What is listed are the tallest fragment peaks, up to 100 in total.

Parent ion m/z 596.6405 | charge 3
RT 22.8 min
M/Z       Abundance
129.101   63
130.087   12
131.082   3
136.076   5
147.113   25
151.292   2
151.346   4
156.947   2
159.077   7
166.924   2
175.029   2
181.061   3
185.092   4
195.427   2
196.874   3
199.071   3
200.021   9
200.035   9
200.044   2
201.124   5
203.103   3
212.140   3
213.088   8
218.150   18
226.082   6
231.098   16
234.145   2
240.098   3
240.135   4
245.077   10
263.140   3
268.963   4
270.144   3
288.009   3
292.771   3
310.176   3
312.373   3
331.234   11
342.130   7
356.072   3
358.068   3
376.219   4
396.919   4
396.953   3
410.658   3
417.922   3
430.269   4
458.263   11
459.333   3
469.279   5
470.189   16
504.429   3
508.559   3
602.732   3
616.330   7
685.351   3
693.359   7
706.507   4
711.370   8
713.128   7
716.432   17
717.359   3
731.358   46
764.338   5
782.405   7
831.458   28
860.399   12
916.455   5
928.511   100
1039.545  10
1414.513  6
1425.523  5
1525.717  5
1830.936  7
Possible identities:
1. KTEVSADEPDEQKLAK [99%]
Modified residues: none
Precursor mass error: +2.7 ppm
Intensity explained: 71%
Bond coverage: 10 of 15
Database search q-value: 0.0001
Measured neutral mass: 1786.900 Da
Labelled peaks: 129.101 = y1-H2O, 130.087 = y1-NH3, 131.082 = SA-CO internal, 147.113 = y1, 159.077 = SA internal, 185.092 = PD-CO internal, 201.124 = y2-NH3, 203.103 = TE-CO internal, 212.140 = b2-H2O, 213.088 = PD internal, 218.150 = y2, 231.098 = TE internal, 245.077 = DE internal, 331.234 = y3, 342.130 = DEP internal, 430.269 = a4, 458.263 = b4, 459.333 = y4, 470.189 = PDEQ internal, 616.330 = b6, 711.370 = PDEQKL internal, 716.432 = y6, 731.358 = b7, 831.458 = y7, 860.399 = b8, 928.511 = y8, 1039.545 = y9-H2O

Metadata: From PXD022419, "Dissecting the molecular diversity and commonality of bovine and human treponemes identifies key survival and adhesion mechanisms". Conditions of this sample: organism: Treponema phagedenis; material: cell pellet. The digesting enzyme was trypsin. The instrument was Q Exactive.